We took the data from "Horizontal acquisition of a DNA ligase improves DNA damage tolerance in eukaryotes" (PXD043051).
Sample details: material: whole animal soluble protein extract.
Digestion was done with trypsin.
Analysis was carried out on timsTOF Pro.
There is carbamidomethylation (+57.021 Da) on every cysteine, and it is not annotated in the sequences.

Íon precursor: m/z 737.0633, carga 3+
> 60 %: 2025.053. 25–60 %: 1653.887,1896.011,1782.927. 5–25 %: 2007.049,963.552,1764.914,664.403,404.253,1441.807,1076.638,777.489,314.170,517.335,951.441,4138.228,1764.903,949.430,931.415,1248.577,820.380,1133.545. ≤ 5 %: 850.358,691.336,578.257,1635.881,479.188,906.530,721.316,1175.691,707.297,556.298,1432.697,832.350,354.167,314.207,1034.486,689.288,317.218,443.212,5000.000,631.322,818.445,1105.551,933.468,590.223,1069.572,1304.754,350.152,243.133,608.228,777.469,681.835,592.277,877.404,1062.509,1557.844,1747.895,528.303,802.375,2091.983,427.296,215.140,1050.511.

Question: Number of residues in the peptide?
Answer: 20 residues.

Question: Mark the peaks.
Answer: y3 +LGK (317.22), y4 +S (404.25), y5 +L (517.34), y6 +F (664.40), y7 +L (777.49), y8 +E (906.53), y9 +G (963.55), y10 +L (1076.64), y12 +EV (1304.75), y13 +H (1441.81), y15 +PD (1653.89), y16 +E (1782.93), y17 +I (1896.01), y18 +E (2025.05), y19++ +I (1069.57), b3 +AIE (314.17), b5 +IE (556.30), b9 (1034.49), b10 +V (1133.55), b13 +LGE (1432.70), y15-H2O (1635.88), y15-H2O++ (818.45), y16-H2O (1764.91), y18-H2O (2007.05), a5 (528.30), a10 (1105.55), internal-IE-CO (215.14), internal-IE (243.13), internal-LSL (314.21), internal-EPDH (479.19), internal-PDHEV (578.26)

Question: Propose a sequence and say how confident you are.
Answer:
1. AIEIEPDHEVLGELFLSLGK (very high, 99%)

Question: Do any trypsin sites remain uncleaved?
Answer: There are none.

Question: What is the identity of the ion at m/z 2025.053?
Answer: What appears at m/z 2025.053 is y18, namely the last 18 residues (EIEPDHEVLGELFLSLGK), charge 1+.

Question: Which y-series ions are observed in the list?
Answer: y3, y4, y5, y6, y7, y8, y9, y10, y12, y13, y15, y16, y17, y18 and y19.

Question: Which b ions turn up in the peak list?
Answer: b3, b5, b9, b10 and b13.